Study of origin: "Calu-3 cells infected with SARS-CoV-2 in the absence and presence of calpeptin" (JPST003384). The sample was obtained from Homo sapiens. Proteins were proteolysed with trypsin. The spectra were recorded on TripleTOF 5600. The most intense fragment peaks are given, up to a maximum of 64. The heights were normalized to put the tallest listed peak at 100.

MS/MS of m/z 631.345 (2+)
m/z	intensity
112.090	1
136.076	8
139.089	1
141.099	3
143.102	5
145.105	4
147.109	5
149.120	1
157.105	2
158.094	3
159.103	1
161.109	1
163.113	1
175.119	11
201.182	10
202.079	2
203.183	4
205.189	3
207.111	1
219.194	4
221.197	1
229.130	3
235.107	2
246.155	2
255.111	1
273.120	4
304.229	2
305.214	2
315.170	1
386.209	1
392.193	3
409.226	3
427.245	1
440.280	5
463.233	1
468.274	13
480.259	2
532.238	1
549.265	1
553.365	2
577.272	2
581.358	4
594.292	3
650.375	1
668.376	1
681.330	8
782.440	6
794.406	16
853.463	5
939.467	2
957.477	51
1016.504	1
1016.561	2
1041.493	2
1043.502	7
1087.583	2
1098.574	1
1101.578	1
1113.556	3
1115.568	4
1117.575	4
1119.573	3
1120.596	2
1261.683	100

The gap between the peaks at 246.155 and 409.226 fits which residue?
Subtraction gives 163.071, which matches the residue mass of tyrosine (Y) (163.063).

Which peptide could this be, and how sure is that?
1) [iTRAQ8plex]-YLSNAYAR - 0.99

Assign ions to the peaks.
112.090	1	?
136.076	8	imm. Y
139.089	1	?
141.099	3	?
143.102	5	?
145.105	4	?
147.109	5	?
149.120	1	?
157.105	2	?
158.094	3	y(1)-NH3
159.103	1	?
161.109	1	?
163.113	1	?
175.119	11	y(1)
201.182	10	?
202.079	2	?
203.183	4	?
205.189	3	?
207.111	1	?
219.194	4	?
221.197	1	?
229.130	3	y(2)-NH3
235.107	2	?
246.155	2	y(2)
255.111	1	?
273.120	4	int SNA
304.229	2	?
305.214	2	cleaved tag
315.170	1	?
386.209	1	?
392.193	3	y(3)-NH3
409.226	3	y(3)
427.245	1	?
440.280	5	a(1)
463.233	1	y(4)-NH3
468.274	13	b(1)
480.259	2	y(4)
532.238	1	?
549.265	1	?
553.365	2	a(2)
577.272	2	y(5)-NH3
581.358	4	b(2)
594.292	3	y(5)
650.375	1	b(3)-H2O
668.376	1	?
681.330	8	y(6)
782.440	6	b(4)
794.406	16	y(7)
853.463	5	b(5)
939.467	2	?
957.477	51	?
1016.504	1	?
1016.561	2	?
1041.493	2	?
1043.502	7	?
1087.583	2	b(7)
1098.574	1	?
1101.578	1	?
1113.556	3	?
1115.568	4	?
1117.575	4	?
1119.573	3	?
1120.596	2	?
1261.683	100	precursor

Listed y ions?
y1, y2, y3, y4, y5, y6 and y7.

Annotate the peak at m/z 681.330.
Peak m/z 681.330 -> y(6): the last 6 residues (SNAYAR), charge 1+.

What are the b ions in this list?
b1, b2, b4, b5 and b7.

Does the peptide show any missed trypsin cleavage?
There are none.